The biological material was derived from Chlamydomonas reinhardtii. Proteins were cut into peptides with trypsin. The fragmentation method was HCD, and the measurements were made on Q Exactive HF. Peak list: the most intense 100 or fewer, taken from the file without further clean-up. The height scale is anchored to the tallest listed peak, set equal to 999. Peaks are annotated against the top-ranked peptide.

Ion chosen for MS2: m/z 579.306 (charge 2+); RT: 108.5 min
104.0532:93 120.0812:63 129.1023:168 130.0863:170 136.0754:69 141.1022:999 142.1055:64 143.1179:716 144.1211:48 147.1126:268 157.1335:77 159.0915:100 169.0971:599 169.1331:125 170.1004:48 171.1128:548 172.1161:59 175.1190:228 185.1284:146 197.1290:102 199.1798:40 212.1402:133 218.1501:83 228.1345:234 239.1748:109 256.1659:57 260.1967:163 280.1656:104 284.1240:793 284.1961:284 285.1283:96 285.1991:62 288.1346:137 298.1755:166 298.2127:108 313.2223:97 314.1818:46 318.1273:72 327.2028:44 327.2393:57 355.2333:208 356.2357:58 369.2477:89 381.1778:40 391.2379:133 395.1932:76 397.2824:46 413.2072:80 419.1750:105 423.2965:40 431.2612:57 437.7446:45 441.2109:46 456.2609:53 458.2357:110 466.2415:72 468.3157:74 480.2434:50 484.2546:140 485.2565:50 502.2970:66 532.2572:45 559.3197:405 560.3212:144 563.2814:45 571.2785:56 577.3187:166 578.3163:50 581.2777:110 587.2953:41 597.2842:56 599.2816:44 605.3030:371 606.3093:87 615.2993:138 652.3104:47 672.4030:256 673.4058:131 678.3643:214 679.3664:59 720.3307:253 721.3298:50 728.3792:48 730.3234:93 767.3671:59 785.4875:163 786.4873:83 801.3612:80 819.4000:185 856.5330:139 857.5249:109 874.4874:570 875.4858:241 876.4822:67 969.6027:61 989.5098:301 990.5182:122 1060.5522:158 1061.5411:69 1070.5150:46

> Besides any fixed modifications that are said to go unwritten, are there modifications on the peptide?
No modification to report.

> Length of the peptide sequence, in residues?
10 amino acid residues.

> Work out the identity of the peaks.
147.1126 = y1 +K | 260.1967 = y2 +I | 391.2379 = y3 +M | 577.3187 = y4 +W | 678.3643 = y5 +T | 874.4874 = y7 +PV | 437.7446 = y7^2+ | 989.5098 = y8 +D | 1060.5522 = y9 +A | 169.0971 = b2 +PA | 284.1240 = b3 +D | 381.1778 = b4 +P | 480.2434 = b5 +V | 767.3671 = b7 +TW | 129.1023 = y1-H2O | 130.0863 = y1-NH3 | 563.2814 = b6-H2O | 141.1022 = a2 | 280.1656 = PVT-H2O internal | 298.1755 = PVT internal | 419.1750 = TWM internal | 484.2546 = PVTW internal | 532.2572 = TWMI internal | 615.2993 = PVTWM internal | 728.3792 = PVTWMI internal | 104.0532 = imm M | 159.0915 = imm W | 142.1055 = a2 13C | 170.1004 = b2 13C | 285.1283 = b3 13C | 485.2565 = PVTW internal 13C | 679.3664 = y5 13C | 875.4858 = y7 13C | 876.4822 = y7 13C2 | 990.5182 = y8 13C

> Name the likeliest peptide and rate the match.
PADPVTWMIK, 0.99

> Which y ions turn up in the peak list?
y1, y2, y3, y4, y5, y7, y8 and y9.

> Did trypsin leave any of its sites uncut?
Zero.